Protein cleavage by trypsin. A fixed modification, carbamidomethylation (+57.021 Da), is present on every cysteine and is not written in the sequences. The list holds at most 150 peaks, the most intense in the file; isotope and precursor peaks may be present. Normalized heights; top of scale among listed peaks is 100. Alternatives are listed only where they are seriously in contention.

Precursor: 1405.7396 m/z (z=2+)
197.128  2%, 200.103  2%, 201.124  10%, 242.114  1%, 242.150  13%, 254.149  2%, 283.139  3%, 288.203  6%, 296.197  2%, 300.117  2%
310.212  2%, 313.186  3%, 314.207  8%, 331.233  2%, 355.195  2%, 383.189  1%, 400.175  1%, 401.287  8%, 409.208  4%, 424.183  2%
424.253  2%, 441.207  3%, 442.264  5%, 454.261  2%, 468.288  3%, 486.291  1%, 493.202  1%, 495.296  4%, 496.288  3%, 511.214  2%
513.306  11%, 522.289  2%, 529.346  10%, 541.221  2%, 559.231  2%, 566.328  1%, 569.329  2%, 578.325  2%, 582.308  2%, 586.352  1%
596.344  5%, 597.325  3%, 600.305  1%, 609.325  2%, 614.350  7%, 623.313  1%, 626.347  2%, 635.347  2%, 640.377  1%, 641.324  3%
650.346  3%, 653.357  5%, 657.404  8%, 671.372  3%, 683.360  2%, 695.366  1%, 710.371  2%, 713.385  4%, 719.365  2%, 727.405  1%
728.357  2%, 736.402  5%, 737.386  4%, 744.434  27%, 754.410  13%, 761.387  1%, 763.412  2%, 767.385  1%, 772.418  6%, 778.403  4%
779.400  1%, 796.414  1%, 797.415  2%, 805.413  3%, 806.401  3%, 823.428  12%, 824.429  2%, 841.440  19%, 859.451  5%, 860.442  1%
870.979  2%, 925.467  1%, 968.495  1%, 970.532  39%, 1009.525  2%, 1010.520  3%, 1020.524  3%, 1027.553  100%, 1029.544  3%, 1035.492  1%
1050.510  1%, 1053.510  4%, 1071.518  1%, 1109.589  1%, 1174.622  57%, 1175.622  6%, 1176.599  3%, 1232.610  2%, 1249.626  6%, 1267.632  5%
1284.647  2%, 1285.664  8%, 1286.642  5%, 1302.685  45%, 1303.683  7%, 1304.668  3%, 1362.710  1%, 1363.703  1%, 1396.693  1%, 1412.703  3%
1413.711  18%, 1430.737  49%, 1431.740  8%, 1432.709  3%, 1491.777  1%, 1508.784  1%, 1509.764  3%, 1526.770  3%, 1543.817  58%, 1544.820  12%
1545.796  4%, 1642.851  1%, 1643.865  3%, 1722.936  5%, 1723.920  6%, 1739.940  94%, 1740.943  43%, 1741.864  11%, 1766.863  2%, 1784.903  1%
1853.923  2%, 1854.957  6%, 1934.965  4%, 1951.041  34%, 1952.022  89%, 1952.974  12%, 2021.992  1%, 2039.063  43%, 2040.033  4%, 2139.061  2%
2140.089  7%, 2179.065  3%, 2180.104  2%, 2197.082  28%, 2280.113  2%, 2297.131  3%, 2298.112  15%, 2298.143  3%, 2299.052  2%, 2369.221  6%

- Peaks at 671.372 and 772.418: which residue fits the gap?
  Between the peaks lies a gap of 101.046, matching threonine (T), for which the residue mass is 101.048.

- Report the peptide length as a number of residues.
  26 amino acid residues.

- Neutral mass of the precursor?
  Mass (neutral) 2809.465 Da, computed as (m/z − 1.00728) × 2.

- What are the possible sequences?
  1. SLLQATGTSPDPVLQQFGPESQQLIR - 99%

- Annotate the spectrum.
  y9	1027.553
y15	1739.940
y17	1952.022
y13	1543.817
y10	1174.622
y12	1430.737
y11	1302.685
y15 iso1	1740.943
y18	2039.063
y8	970.532
y6	744.434
b9-H2O	841.440
y12-NH3	1413.711
internal LQ	242.150
b8-H2O	754.410
y13 iso1	1544.820
b5	513.306
y4	529.346
b2	201.124
y11-NH3	1285.664
y5	657.404
y12 iso1	1431.740
y3	401.287
b3	314.207
b6	614.350
y19	2140.089
y11 iso1	1303.683
y2	288.203
y16	1854.957
b8	772.418
y10 iso1	1175.622
y22	2369.221
b6-H2O	596.344
b4	442.264
b9	859.451
b7-H2O	653.357
b11-H2O	1053.510
internal PDPV	409.208
b5-H2O	495.296
y9-NH3	1010.520
y22-NH3 2+	1176.599
b7	671.372
internal PDPVLQ	650.346
b6-NH3	597.325
internal LQA	313.186
internal QA	200.103
internal PVL	310.212
internal PV	197.128
b3-H2O	296.197
y13-H2O 2+	763.412
internal SPD	300.117
y20-NH3	2180.104
internal PDPVL	522.289
b4-H2O	424.253
b15	1508.784
b14-NH3	1363.703
b15-NH3	1491.777
y6-NH3	727.405
internal PVLQQ	566.328
y5-NH3	640.377
a6	586.352
b14-H2O	1362.710

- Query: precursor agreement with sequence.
  Calculated m/z 1405.7378 implies an error of +1.3 ppm.